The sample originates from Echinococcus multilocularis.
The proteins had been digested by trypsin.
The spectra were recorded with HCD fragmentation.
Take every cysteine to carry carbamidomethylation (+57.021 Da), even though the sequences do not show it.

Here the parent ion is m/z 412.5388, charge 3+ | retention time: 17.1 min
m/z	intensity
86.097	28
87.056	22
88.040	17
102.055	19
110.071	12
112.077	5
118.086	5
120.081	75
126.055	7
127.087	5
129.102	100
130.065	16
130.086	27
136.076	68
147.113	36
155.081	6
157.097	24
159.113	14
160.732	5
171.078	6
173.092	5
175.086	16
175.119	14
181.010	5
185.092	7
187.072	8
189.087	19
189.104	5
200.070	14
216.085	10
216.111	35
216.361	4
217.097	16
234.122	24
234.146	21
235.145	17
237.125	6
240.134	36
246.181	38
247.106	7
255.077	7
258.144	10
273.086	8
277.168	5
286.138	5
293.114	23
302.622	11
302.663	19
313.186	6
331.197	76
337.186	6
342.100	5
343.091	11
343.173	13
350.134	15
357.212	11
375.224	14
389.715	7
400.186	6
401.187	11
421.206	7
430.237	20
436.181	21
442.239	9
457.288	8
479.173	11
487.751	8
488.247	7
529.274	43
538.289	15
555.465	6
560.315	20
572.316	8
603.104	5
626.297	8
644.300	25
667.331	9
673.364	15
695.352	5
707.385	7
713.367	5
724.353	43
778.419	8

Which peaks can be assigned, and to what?
| m/z | ion |
|---|---|
| 147.113 | y1 +K |
| 234.146 | y2 +S |
| 331.197 | y3 +P |
| 673.364 | y6 +ARD |
| 337.186 | y6++ |
| 430.237 | y8++ +SV |
| 487.751 | y9++ +D |
| 129.102 | y1-H2O |
| 130.086 | y1-NH3 |
| 313.186 | y3-H2O |
| 157.097 | y3-H2O++ |
| 87.056 | a1 |
| 234.122 | a2 |
| 240.134 | int(SVA-H2O) |
| 258.144 | int(SVA) |
| 343.173 | int(ARD) |
| 350.134 | int(FDS) |
| 442.239 | int(VARD) |
| 88.040 | D immonium |
| 120.081 | F immonium |

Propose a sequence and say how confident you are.
NFDSVARDPSK (very high, 99%)

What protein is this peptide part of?
Protein disulfide-isomerase (EmuJ_000094600, A0A087VY02), residues 372 to 382.